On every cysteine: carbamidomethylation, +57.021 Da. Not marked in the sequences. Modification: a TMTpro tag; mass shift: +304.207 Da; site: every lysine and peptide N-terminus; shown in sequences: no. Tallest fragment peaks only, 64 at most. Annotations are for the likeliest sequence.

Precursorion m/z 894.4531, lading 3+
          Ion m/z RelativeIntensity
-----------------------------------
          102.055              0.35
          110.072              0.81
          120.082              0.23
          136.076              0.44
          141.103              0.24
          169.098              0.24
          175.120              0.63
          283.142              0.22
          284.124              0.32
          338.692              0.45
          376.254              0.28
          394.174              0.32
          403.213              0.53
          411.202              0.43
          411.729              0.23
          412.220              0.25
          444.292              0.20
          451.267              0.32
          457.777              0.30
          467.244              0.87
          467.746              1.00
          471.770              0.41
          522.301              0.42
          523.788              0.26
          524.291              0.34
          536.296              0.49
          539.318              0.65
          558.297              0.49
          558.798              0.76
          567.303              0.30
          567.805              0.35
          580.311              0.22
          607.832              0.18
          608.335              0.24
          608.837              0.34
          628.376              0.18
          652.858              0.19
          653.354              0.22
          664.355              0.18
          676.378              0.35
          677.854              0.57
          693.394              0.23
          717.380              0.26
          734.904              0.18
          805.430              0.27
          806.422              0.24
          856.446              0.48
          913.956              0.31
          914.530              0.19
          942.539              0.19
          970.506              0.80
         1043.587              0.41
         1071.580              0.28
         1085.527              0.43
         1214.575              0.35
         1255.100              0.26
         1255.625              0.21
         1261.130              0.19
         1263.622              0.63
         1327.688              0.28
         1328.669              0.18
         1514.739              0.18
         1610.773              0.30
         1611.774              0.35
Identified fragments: 175.120 y(1); 451.267 y(3); 580.311 y(4); 693.394 y(5); 856.446 y(6); 970.506 y(7); 1085.527 y(8); 1214.575 y(9); 1610.773 y(13); 942.539 b(6); 471.770 b(6)²⁺; 1071.580 b(7); 536.296 b(7)²⁺; 677.854 b(10)²⁺; 676.378 y(5)-NH3; 338.692 y(5)-NH3²⁺; 628.376 b(3)-NH3; 1043.587 a(7); 284.124 internal-EPG; 102.055 imm(E); 136.076 imm(Y); 1611.774 y(13) 13C
Assignment: RPSPAEEPGELEDNYLEYLR
Conf.: 99%
Not ruled out: none close
Error: +2.6 ppm | Bond coverage: 11 of 19 | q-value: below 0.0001 | Protein: FHF complex subunit HOOK-interacting protein 1B (Fhip1b, Q3U2I3) | Protein positions: 537-556

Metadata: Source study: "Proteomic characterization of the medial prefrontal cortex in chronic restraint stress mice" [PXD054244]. organism=Mus musculus. Recorded for this sample: material: medial prefrontal cortex. The enzyme used for digestion was trypsin. Note that the instrument was Orbitrap Fusion Lumos.